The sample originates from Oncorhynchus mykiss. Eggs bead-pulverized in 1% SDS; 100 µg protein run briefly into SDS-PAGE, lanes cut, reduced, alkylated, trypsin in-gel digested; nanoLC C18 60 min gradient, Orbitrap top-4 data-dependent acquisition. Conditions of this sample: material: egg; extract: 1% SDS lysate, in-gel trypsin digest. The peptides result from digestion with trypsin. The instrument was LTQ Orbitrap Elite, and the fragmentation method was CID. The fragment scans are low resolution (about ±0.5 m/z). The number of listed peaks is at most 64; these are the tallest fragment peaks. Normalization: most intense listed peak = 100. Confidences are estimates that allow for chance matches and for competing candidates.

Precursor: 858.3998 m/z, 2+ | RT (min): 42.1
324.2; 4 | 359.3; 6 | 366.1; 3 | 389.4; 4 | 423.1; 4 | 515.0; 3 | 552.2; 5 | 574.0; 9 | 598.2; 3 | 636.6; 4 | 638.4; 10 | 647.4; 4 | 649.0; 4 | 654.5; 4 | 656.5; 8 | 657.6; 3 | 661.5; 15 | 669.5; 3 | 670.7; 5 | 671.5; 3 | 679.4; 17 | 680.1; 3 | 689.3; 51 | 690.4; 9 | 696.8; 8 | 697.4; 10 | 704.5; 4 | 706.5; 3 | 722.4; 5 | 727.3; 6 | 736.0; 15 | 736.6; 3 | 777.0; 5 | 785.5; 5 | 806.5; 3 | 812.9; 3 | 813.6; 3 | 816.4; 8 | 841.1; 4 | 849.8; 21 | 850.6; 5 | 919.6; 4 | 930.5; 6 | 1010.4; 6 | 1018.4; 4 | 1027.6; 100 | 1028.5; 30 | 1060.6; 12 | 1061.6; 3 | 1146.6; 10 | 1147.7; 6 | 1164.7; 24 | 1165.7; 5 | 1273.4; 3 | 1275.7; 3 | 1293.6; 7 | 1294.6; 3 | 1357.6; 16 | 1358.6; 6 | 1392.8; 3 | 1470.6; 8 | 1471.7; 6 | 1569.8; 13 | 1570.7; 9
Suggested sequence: YC(+57.02)VEHPNC(+57.02)PAELVK [firm, 99%]
Mods: carbamidomethylation on C2 and carbamidomethylation on C8; Formula: C74H114N20O23S2; Theoretical neutral mass: 1714.7807 Da; Precursor error: +2.5 ppm; Intensity explained: 74%; Backbone bonds with an ion: 10 of 13; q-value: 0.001; Residues the ladder does not order: Y1-C2, P9-E11
Peaks accounted for: b2 (324.2), y3 (359.3), b3 (423.1), b4 (552.2), y10-H2O^2 (574.0), y6-H2O or y11-H2O^2 (638.4), y11^2 (647.4), y6 (656.5), y6 M+1 (657.6), a5 (661.5), b11^2 (679.4), b5 (689.3), b5 M+1 (690.4), b12^2 (736.0), y7 (816.4), y8 (930.5), y9 (1027.6), y9 M+1 (1028.5), b8 (1060.6), b8 M+1 (1061.6), y10-H2O (1146.6), y10 (1164.7), y10 M+1 (1165.7), y11-H2O (1275.7), y11 (1293.6), y11 M+1 (1294.6), b11 (1357.6), b11 M+1 (1358.6), y12 (1392.8), b12 (1470.6), b12 M+1 (1471.7), b13 (1569.8), b13 M+1 (1570.7)